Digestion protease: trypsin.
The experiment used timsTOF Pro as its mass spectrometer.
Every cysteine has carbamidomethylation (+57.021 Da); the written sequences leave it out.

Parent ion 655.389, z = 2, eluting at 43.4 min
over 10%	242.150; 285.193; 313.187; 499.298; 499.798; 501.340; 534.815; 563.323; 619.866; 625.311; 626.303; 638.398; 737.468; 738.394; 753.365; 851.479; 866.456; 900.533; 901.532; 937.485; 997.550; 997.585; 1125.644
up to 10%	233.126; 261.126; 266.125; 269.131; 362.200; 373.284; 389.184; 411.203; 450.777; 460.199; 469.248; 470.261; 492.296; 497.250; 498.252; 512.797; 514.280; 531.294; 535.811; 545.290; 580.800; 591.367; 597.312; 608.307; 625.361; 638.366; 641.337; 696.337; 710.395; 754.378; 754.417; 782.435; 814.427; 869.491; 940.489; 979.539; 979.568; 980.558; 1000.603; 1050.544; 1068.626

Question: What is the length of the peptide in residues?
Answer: The peptide is 12 residues long.

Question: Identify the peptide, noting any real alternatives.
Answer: ALGAPYVHQLIK (confidence 99%)

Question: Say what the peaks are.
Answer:
| m/z | ion |
|---|---|
| 373.284 | y3+ |
| 501.340 | y4+ |
| 638.398 | y5+ |
| 737.468 | y6+ |
| 900.533 | y7+ |
| 450.777 | y7++ |
| 997.585 | y8+ |
| 499.298 | y8++ |
| 1068.626 | y9+ |
| 534.815 | y9++ |
| 1125.644 | y10+ |
| 563.323 | y10++ |
| 619.866 | y11++ |
| 242.150 | b3+ |
| 313.187 | b4+ |
| 937.485 | b9+ |
| 469.248 | b9++ |
| 980.558 | y8-NH3+ |
| 285.193 | a4+ |
| 261.126 | internal PY |
| 266.125 | internal HQ |
| 389.184 | internal GAPY |
| 492.296 | internal HQLI |
| 497.250 | internal PYVH |
| 625.311 | internal PYVHQ |
| 738.394 | internal PYVHQL |
| 499.798 | y8++ M+1 |
| 901.532 | y7+ M+1 |

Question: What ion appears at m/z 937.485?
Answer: Assignment for m/z 937.485: b9+, i.e. the first 9 residues (ALGAPYVHQ), charge 1+.

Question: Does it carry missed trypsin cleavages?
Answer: None present.

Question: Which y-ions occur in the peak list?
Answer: y3, y4, y5, y6, y7, y8, y9, y10 and y11.

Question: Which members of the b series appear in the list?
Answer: b3, b4 and b9.